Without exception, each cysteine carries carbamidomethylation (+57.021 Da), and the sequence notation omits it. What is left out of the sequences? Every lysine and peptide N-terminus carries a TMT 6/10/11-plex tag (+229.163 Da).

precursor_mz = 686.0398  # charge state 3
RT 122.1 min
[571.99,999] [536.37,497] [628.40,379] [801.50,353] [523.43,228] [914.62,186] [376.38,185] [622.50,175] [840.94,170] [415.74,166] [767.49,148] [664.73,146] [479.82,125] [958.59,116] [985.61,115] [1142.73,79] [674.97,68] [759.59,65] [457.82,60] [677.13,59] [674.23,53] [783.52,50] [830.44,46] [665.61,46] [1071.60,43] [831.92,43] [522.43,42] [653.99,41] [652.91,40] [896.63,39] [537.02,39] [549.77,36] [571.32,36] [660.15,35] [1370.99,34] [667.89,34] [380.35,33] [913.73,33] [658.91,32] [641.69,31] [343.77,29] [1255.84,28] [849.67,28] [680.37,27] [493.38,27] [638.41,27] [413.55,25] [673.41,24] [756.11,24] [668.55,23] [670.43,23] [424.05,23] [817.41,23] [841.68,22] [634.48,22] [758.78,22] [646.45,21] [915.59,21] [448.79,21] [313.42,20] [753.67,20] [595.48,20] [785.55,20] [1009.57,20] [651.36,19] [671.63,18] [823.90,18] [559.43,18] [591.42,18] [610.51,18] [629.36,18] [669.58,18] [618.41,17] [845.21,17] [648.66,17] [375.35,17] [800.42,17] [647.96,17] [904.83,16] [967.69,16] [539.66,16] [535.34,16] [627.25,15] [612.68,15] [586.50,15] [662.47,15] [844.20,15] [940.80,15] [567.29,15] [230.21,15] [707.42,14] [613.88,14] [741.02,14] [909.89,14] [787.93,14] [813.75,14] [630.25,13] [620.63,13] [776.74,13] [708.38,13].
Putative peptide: TVEEAAQLALDYM[+15.9949]K
Est. probability: 99%
Chemical formula: C85[13C]8H152N18[15N]2O29S; Monoisotopic mass: 2055.0964 Da; Matched intensity: 67%; Bonds covered: 9 of 13; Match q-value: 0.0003; Order not fixed by the main ion series: T1-A5
Labelled peaks:
ion	m/z
y3++	343.77
y1	376.38
b6++	415.74
y5++	457.82
b7++	479.82
y6++	493.38
y2	523.43
b8++	536.37
b9++	571.99
b10++	628.40
b4-H2O	670.43
b5	759.59
b12++	767.49
y4-H2O	783.52
y4	801.50
b6	830.44
b13++	840.94
y5-H2O	896.63
y5	914.62
y5 M+1	915.59
b7	958.59
y6	985.61
b8	1071.60
b9	1142.73
b10	1255.84

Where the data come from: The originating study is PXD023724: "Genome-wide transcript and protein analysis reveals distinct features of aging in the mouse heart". Source organism: Mus musculus. Conditions of this sample: strain: Diversity Outbred; material: heart; mixed in run: 10 mice of ages 6, 12 and 18 months, both sexes. Proteins were cut into peptides with trypsin. Instrument: Orbitrap Fusion; fragmentation: CID. Fragment m/z values are accurate only to about 0.5.